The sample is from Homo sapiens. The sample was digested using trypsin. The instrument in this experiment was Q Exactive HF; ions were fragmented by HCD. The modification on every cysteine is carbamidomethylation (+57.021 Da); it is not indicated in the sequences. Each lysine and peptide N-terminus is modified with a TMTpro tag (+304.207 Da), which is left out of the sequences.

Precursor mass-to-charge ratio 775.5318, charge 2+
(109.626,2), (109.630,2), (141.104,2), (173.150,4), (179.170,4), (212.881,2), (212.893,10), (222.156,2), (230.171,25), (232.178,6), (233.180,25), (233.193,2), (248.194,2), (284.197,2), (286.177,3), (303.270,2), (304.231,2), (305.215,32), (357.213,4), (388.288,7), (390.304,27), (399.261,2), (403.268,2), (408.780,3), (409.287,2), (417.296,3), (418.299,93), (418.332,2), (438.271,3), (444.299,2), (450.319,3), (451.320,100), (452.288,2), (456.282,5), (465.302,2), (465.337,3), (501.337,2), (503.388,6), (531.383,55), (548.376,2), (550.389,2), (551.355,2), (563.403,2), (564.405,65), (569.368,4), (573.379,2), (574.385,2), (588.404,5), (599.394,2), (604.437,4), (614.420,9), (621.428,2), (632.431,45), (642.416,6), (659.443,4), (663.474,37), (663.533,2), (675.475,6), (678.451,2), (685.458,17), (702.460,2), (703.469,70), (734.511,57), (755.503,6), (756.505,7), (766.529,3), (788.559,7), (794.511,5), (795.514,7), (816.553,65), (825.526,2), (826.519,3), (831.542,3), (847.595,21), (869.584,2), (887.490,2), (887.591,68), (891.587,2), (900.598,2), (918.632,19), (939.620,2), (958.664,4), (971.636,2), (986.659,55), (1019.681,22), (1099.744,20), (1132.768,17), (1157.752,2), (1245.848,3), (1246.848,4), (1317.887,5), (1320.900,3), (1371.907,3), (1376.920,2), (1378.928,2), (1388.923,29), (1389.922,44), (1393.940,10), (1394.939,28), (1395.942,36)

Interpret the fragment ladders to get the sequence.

From precursor m/z 775.5318 and charge 2+, the neutral mass comes to 1549.049 Da.

In the y series, reading runs from the C-terminus and begins at water plus a proton (19.018):
y1 451.320: +432.302 = K(+304.21)
y2 564.405: +113.085 = L/I
y3 663.474: +99.069 = V
y4 734.511: +71.037 = A
y5 847.595: +113.084 = L/I
y6 918.632: +71.037 = A
y7 1019.681: +101.049 = T
y8 1132.768: +113.087 = L/I
Last y -> MH+ (whole peptide): 417.29 = L/I with the terminal +304.21

We read the b series from the N-terminus, starting from a proton (1.007):
b1 418.299: +417.292 = L/I with the terminal +304.21
b2 531.383: +113.084 = L/I
b3 632.431: +101.048 = T
b4 703.469: +71.038 = A
b5 816.553: +113.084 = L/I
b6 887.591: +71.038 = A
b7 986.659: +99.068 = V
b8 1099.744: +113.085 = L/I
(MH+ - H2O) less the final b ion: 432.30 = K(+304.21)

The matching peptide is LLTAIAVIK; 1549.046 Da is its calculated mass. The mass differences alone cannot distinguish L from I.

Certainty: 0.99
Assignments:
284.197: internal IAV
286.177: internal LTA
305.215: cleaved tag
357.213: internal TAIA
390.304: a1
399.261: internal LTAI
418.299: b1
451.320: y1
501.337: y7-H2O++
503.388: a2
531.383: b2
564.405: y2
604.437: a3
614.420: b3-H2O
632.431: b3
663.474: y3
675.475: a4
685.458: b4-H2O
703.469: b4
734.511: y4
766.529: precursor-H2O++
788.559: a5
816.553: b5
847.595: y5
869.584: b6-H2O
887.591: b6
918.632: y6
958.664: a7
986.659: b7
1019.681: y7
1099.744: b8
1132.768: y8